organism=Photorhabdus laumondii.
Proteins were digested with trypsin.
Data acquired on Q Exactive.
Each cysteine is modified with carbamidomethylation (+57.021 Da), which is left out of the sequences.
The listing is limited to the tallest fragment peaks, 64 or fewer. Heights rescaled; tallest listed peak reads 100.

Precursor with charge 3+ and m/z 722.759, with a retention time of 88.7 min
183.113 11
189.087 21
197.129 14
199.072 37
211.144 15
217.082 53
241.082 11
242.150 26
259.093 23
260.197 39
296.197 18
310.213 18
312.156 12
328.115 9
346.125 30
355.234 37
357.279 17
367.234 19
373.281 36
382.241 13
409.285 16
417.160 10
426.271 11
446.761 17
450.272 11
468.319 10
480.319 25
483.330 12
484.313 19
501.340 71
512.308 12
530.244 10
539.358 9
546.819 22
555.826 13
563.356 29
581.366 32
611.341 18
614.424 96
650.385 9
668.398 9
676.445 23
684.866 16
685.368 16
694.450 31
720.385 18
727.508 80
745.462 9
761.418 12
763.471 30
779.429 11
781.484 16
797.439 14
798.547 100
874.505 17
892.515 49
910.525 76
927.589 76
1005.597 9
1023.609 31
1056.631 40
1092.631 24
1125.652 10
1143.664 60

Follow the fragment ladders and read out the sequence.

The precursor's neutral mass is 2165.255 Da, given m/z 722.759 and charge 3+.

In the y series, reading runs from the C-terminus and begins at water plus a proton (19.018):
y2 260.197: +241.179 = a gap that fits K + L/I (order open)
y3 373.281: +113.084 = L/I
y4 501.340: +128.059 = Q
y5 614.424: +113.084 = L/I
y6 727.508: +113.084 = L/I
y7 798.547: +71.039 = A
y8 927.589: +129.042 = E
y9 1056.631: +129.042 = E
y10 1143.664: +87.033 = S
Gap between the last y ion and the whole peptide (MH+): 1022.60 = a gap, not read here

The b series is read from the N-terminus and starts from a proton (1.007):
b2 211.144: +210.137 = a gap that fits L/I + P (order open)
b3 310.213: +99.069 = V
b4 409.285: +99.072 = V
b5 480.319: +71.034 = A
b6 581.366: +101.047 = T
b7 694.450: +113.084 = L/I
b8 781.484: +87.034 = S
b9 910.525: +129.041 = E
b10 1023.609: +113.084 = L/I

From these steps alone: [210.137]VVATLSELSEEALLQL[241.179]. I and L are not distinguished.

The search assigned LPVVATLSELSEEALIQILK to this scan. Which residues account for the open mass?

Gap 210.137 -> LP (210.137)
Gap 241.179 -> LK (241.179)
Its calculated mass is 2165.256 Da, and the precursor gives 2165.255.

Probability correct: 0.95
Fragment ions: 189.087 is int(SE-CO); 197.129 is int(PV); 199.072 is int(SE-H2O); 211.144 is b2; 217.082 is int(SE); 241.082 is int(EE-H2O); 242.150 is int(IQ); 259.093 is int(EE); 260.197 is y2; 296.197 is int(PVV); 310.213 is b3; 328.115 is int(SEE-H2O); 346.125 is int(SEE); 355.234 is int(LIQ); 367.234 is int(PVVA); 373.281 is y3; 409.285 is b4; 417.160 is int(SEEA); 426.271 is int(ALIQ); 468.319 is int(LIQI); 480.319 is b5; 483.330 is y4-H2O; 484.313 is y4-NH3; 501.340 is y4; 563.356 is b6-H2O; 581.366 is b6; 614.424 is y5; 676.445 is b7-H2O; 694.450 is b7; 727.508 is y6; 763.471 is b8-H2O; 781.484 is b8; 798.547 is y7; 892.515 is b9-H2O; 910.525 is b9; 927.589 is y8; 1005.597 is b10-H2O; 1023.609 is b10; 1056.631 is y9; 1092.631 is b11-H2O; 1125.652 is y10-H2O; 1143.664 is y10